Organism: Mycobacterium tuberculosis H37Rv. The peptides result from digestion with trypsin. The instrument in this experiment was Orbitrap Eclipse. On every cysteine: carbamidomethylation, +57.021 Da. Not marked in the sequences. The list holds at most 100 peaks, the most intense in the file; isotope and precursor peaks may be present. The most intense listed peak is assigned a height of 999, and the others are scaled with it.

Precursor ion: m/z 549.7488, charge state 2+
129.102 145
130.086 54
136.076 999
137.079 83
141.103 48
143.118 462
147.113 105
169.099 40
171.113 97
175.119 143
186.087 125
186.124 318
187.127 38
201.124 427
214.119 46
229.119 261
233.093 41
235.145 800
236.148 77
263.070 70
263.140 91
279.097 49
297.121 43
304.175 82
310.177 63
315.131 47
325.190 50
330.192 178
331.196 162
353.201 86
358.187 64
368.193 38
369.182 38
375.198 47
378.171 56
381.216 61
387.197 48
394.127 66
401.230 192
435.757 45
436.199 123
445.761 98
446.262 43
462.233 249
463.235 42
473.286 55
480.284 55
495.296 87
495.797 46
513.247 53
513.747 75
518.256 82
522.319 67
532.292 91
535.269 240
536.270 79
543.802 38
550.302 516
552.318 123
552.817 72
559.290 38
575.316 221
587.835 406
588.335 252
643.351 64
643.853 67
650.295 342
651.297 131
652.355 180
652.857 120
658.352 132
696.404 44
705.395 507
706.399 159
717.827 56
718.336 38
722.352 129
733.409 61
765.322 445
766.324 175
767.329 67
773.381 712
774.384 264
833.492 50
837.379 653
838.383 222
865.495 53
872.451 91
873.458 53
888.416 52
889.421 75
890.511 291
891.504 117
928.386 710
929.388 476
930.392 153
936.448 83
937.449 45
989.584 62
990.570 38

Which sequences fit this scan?
AVYDDVCTR
How sure: 99%
Could also be: none close

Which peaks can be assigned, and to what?
136.076,Imm-Y
928.386,y7
929.388,y7 iso1
143.118,a2
765.322,y6
650.295,y5
535.269,y4
766.324,y6 iso1
930.392,y7 iso2
175.119,y1
651.297,y5 iso1
436.199,y3
171.113,b2
137.079,Imm-Y iso1
536.270,y4 iso1
767.329,y6 iso2
394.127,int(YDD)

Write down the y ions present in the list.
y1, y3, y4, y5, y6 and y7.